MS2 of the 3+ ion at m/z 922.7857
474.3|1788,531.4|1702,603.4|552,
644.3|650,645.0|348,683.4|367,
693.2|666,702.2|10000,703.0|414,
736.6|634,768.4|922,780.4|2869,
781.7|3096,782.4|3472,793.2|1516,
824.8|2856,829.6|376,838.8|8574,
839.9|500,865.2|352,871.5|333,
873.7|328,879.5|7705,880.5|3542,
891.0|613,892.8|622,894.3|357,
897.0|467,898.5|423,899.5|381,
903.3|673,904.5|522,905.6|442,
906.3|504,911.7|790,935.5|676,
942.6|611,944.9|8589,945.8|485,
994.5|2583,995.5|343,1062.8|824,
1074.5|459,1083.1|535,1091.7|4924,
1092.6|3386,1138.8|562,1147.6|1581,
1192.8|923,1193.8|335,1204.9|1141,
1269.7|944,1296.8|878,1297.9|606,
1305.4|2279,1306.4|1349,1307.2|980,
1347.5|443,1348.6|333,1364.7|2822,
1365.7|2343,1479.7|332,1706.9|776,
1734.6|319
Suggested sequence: [+229.1629]-EDETK[+229.1629]PEDC[+57.0215]IPDVPGNEHAR
Assignment confidence: 99%
Modifications: a TMT 6/10/11-plex tag on the N-terminus, a TMT 6/10/11-plex tag on K5 and carbamidomethylation on C9
Formula: C110[13C]8H186N30[15N]2O42S
Calculated mass: 2765.3332 Da
Error: +0.7 ppm
Intensity explained: 67%
Marked peaks: {"b2+": 474.3, "b5++": 531.4, "b3+": 603.4, "y6+": 683.4, "b8++": 702.2, "y7+": 780.4, "b10-H2O++": 829.6, "b10++": 838.8, "y8+": 879.5, "y8+ 13C": 880.5, "b12-H2O++": 935.5, "b12++": 944.9, "y9+": 994.5, "y9+ 13C": 995.5, "y10-NH3+": 1074.5, "y10+": 1091.7, "y10+ 13C": 1092.6, "b17++": 1192.8, "y19++": 1204.9, "b7-H2O+": 1269.7, "b19++": 1296.8, "y12+": 1364.7, "y12+ 13C": 1365.7, "y13+": 1479.7}

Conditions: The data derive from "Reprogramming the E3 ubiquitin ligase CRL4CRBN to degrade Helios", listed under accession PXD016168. Sample organism: Homo sapiens. Conditions of this sample: run type: fraction series; strain: Jurkat; material: cells; health: T-cell acute lymphoblastic leukemia cell line; time: 4 hours; tmt channels: vehicle (DMSO) x3, ALV1 1 µM, ALV2 1 µM; fraction: 21. Enzymatic digestion was performed using trypsin. Mass spectrometer Orbitrap Fusion Lumos, fragmentation CID. Low-resolution MS/MS; allow 0.5 m/z on fragment masses.